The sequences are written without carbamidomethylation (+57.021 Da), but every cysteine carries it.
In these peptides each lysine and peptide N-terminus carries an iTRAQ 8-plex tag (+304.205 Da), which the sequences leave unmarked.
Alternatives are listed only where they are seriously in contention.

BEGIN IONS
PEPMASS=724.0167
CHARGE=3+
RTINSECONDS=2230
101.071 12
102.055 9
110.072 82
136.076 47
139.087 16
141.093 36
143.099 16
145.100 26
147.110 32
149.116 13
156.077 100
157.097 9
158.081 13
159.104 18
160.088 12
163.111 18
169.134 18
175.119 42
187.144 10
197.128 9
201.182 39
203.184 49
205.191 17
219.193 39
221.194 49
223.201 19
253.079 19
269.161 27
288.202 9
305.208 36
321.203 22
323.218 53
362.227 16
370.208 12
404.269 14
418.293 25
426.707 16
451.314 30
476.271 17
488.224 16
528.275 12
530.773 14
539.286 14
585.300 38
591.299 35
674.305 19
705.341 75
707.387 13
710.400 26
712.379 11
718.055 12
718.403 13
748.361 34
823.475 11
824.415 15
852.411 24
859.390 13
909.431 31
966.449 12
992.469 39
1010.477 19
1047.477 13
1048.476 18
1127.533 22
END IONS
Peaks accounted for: y1 (156.077), y2 (269.161), y3 (370.208), y5 (528.275), y6 (585.300), y7 (748.361), y10 (1047.477), b1 (362.227), b2 (476.271), b3 (591.299), b4 (705.341), b5 (852.411), b6 (909.431), b7 (1010.477), y8-NH3 (859.390), b7-H2O (992.469), a5 (824.415), Imm-Q (101.071), Imm-H (110.072), Imm-Y (136.076)
Call: GNDNFGTLGNQYGGTTLH, confident
Modified residues: only the fixed ones; Elemental formula: C86[13C]7H140N27[15N]O32; Theoretical neutral mass: 2169.0394 Da; Mass error: -5.1 ppm; Matched intensity: 41%; Bonds covered: 14 of 17; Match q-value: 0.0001; Precursor neutral mass: 2169.028 Da; Cleavage: one end was not made by the enzyme

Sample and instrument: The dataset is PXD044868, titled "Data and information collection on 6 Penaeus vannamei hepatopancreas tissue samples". Sample origin: Penaeus vannamei. Conditions of this sample: material: hepatopancreas; treatment: white spot syndrome virus infection; time: 12 h post infection. Proteolytic enzyme: trypsin. Recorded on Q Exactive HF.